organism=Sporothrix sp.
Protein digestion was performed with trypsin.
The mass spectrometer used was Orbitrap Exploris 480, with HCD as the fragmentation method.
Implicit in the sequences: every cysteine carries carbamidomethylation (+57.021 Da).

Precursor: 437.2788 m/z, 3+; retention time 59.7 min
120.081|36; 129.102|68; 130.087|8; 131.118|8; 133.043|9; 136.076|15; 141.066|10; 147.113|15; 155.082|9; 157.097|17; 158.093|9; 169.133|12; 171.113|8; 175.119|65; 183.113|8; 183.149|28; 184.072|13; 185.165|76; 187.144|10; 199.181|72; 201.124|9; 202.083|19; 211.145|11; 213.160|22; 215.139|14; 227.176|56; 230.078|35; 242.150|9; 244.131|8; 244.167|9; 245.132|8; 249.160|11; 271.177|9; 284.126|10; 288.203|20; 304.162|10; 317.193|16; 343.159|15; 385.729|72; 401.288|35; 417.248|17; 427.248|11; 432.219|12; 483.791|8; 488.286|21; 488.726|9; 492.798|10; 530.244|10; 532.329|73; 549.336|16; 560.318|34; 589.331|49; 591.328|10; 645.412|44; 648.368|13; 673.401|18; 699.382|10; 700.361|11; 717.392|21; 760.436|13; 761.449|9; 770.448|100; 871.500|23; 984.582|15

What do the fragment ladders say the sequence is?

Given a precursor m/z of 437.2788 and a charge of 3+, the neutral mass equals 1308.815 Da.

y-ion ladder, read starting at the C-terminus, from H2O plus a proton (19.018):
y1 175.119: +156.101 = R
y3 317.193: +142.074 = tentatively A + A
y4 432.219: +115.026 = D
y5 560.318: +128.099 = K
y6 673.401: +113.083 = L/I
y7 770.448: +97.047 = P
y8 871.500: +101.052 = T
y9 984.582: +113.082 = L/I
Last y -> MH+ (whole peptide): 325.24 = a stretch of undetermined residues

Result: <325.24>LTPLKD<142.074>R, incomplete where a mass is shown. Each L may be isoleucine.

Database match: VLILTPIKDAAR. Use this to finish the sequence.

VLI accounts for the 325.24 gap (calc. 325.237).
AA accounts for the 142.074 gap (calc. 142.074).
The peptide's calculated mass is 1308.813 Da.

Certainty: 99%
Ions assigned: y1-NH3 at 158.09; y1 at 175.12; a2 at 185.17; b2 at 213.16; y3 at 317.19; y7^2 at 385.73; y8-H2O^2 at 427.25; y4 at 432.22; y9-H2O^2 at 483.79; y9^2 at 492.80; y10^2 at 549.34; y5 at 560.32; y6 at 673.40; y7 at 770.45; y8 at 871.50; y9 at 984.58